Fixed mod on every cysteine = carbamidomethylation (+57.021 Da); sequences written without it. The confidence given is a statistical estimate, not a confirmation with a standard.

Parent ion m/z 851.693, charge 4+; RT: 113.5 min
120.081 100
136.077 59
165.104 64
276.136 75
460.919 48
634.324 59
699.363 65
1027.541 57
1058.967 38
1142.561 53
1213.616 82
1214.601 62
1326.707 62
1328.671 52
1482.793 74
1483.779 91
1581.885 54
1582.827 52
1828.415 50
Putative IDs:
1. FQSSAILAIQEATEAYVVGVLADTNLACIHAK: strong
Modifications: only the fixed ones; Chemical formula: C151H243N39O48S; Theoretical neutral mass: 3402.7493 Da; Explained intensity: 57%; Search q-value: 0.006; Order not shown by the fragments: F1-Q2, S3-I6, L7-V18, G19-V20, T24-L26, A27-K32
Annotated peaks:
- 699.363: y6
- 1027.541: y9 +TNL
- 1142.561: y10 +D
- 1213.616: y11 +A
- 1326.707: y12 +L
- 1482.793: y14 +GV
- 276.136: b2 +FQ
- 634.324: b6
- 120.081: imm(F)
- 136.077: imm(Y)

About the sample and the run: Cell pellets lysed in SDT buffer, FASP digestion with trypsin; nanoLC on C18 (100 min gradient) coupled to an Orbitrap Elite, data-dependent top 10 HCD MS/MS. Conditions of this sample: organism: Blastocrithidia nonstop; strain: p57; material: cells; extract: tryptic peptides (FASP). Proteins were cut into peptides with trypsin. Acquired on LTQ Orbitrap Elite with HCD.